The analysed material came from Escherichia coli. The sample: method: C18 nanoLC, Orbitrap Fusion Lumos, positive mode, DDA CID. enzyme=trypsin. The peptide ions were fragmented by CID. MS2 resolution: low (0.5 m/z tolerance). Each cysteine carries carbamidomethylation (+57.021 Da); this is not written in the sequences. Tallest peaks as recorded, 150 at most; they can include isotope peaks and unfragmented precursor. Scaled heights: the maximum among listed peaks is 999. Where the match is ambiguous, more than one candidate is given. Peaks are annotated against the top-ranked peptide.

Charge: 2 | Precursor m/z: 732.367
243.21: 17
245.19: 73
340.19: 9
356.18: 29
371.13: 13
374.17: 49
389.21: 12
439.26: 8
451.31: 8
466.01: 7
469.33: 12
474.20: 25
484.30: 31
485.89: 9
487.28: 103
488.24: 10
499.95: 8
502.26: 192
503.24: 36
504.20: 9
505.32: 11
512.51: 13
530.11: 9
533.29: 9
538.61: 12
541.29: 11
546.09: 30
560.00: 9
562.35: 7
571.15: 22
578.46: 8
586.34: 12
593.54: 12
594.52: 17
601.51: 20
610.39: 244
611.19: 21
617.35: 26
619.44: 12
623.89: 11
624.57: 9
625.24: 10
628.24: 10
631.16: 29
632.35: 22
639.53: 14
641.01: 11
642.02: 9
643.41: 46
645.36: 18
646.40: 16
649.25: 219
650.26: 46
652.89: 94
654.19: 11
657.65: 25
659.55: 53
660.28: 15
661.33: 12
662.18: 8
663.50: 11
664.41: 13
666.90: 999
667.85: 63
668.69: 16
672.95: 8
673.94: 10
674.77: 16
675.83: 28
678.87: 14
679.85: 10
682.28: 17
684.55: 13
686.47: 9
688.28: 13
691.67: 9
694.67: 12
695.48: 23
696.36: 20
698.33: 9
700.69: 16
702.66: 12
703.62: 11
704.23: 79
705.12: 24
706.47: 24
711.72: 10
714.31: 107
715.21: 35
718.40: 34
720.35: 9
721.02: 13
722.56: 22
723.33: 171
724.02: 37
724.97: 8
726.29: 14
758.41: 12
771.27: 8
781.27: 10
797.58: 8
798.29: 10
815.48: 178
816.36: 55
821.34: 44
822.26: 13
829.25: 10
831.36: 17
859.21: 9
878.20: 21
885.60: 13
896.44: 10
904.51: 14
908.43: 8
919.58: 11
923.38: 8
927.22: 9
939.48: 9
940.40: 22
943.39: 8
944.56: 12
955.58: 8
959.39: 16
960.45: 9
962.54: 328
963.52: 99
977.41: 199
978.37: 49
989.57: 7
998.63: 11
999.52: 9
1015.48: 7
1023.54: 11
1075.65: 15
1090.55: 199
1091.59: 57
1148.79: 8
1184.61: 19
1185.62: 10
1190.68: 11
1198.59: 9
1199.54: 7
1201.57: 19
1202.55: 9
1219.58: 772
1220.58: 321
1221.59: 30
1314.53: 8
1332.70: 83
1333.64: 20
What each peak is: 245.19 -> y2 +IL, 374.17 -> y3 +E, 487.28 -> y4 +L, 643.41 -> y6 +GV, 815.48 -> y8 +GD, 962.54 -> y9 +F, 502.26 -> b5, 649.25 -> b6 +F, 821.34 -> b8 +GD, 977.41 -> b10 +GV, 1090.55 -> b11 +L, 1219.58 -> b12 +E, 1332.70 -> b13 +I, 356.18 -> y3-H2O, 484.30 -> b5-H2O, 631.16 -> b6-H2O, 474.20 -> a5, 723.33 -> p-H2O²⁺, 488.24 -> y4 M+1, 503.24 -> b5 M+1, 650.26 -> b6 M+1, 816.36 -> y8 M+1, 822.26 -> b8 M+1, 963.52 -> y9 M+1, 978.37 -> b10 M+1, 1091.59 -> b11 M+1, 1220.58 -> b12 M+1, 1333.64 -> b13 M+1
Best candidate: SGEDIFGDGVLEIL
How sure: confident
Competing matches: none
Mods: none | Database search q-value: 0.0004 | Protein match: Transcription termination factor Rho (rho, P0AG32) | Protein positions: 45-58 | Species: Escherichia coli | Precursor neutral mass: 1462.719 Da | Peptide ends: one end was not made by the enzyme